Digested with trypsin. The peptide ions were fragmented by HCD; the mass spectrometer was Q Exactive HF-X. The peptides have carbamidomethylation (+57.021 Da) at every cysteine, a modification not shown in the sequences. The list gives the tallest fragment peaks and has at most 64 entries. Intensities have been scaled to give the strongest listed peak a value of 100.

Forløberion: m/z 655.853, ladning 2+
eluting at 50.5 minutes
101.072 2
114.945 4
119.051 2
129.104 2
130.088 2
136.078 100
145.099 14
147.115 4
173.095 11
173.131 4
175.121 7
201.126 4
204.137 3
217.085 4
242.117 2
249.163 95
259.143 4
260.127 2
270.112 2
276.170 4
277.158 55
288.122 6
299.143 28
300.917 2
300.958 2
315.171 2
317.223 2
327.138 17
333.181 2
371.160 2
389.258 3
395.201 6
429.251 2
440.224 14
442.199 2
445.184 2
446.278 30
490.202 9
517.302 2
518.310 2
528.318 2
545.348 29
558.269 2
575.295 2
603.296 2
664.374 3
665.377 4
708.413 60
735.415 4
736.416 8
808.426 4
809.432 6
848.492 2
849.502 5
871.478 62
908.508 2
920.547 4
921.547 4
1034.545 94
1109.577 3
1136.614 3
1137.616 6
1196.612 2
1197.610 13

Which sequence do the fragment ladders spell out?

The uncharged mass of the precursor at m/z 655.853 (2+) is 1309.691 Da.

y series | from C-terminus | start H2O + H+ (19.018):
y1 175.121: +156.103 = R
y2 276.170: +101.049 = T
y3 389.258: +113.088 = L/I
y4 446.278: +57.020 = G
y5 545.348: +99.070 = V
y6 708.413: +163.065 = Y
y7 871.478: +163.065 = Y
y8 1034.545: +163.067 = Y
y9 1197.610: +163.065 = Y
Whole peptide (MH+) minus the last y ion: 113.09 = L/I

b series, read from the N-terminus, beginning at a proton (1.007):
b2 277.158: +276.151 = tentatively L/I + Y, order unknown
b3 440.224: +163.066 = Y

The matching sequence is LYYYYVGITR, which has a calculated mass of 1309.671 Da. The steps do not tell L from I, so the letters chosen there are not shown by the ladders.

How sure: 99%
Fragment annotation:
175.12	y1
276.17	y2
389.26	y3
446.28	y4
545.35	y5
708.41	y6
871.48	y7
1034.55	y8
1197.61	y9
277.16	b2
440.22	b3
429.25	y4-17
528.32	y5-17
249.16	a2
299.14	YY-28 internal
327.14	YY internal
490.20	YYY internal
136.08	Imm-Y
Looks chimeric with: TASEALAFAEAVK/2 at m/z 654.35, with y1 147.12, b2 173.10, b3 260.13, y3 317.22, y5 517.30, y6 664.37, y7 735.42